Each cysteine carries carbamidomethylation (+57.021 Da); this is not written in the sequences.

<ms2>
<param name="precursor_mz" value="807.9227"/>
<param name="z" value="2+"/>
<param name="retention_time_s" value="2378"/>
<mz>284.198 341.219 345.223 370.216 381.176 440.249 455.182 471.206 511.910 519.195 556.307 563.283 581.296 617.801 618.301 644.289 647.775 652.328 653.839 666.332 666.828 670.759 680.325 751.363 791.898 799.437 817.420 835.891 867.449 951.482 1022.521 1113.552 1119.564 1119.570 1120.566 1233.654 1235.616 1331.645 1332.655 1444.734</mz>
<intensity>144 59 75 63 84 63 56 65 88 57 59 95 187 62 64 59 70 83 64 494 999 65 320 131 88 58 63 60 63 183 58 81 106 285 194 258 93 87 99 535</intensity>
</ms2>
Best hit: AVLPDPASLAPDYTGK (prob. 99%)
Chemical formula: C73H115N17O24
Calculated mass: 1613.8301 Da
Intensity explained: 51%
Bond coverage: 8 of 15
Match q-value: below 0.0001
Source protein: Saccharopine dehydrogenase family protein (BruAb1_0361, Q57F24)
Protein positions: 299-314
Organism: Brucella abortus
Order taken from the database: A1-V2, S8-L9, P11-K16
Peak identities:
  284.198 b3+
  381.176 int(PDPA)
  440.249 int(PASLA)
  581.296 int(PDPASL)
  617.801 y12++
  618.301 y12++ isotope
  666.332 y13++
  680.325 y6+
  751.363 y7+
  951.482 y9+
  1022.521 y10+
  1119.570 y11+
  1120.566 y11+ isotope
  1331.645 y13+
  1332.655 y13+ isotope
  1444.734 y14+

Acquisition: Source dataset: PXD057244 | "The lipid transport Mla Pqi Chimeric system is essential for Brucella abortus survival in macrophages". The sample analysed here came from Brucella abortus. Conditions of this sample: material: cell lysate; extract: Strep-tag affinity pull-down of MpcA (MagStrep XT beads). Cleaved with trypsin. The experiment used timsTOF Pro as its mass spectrometer.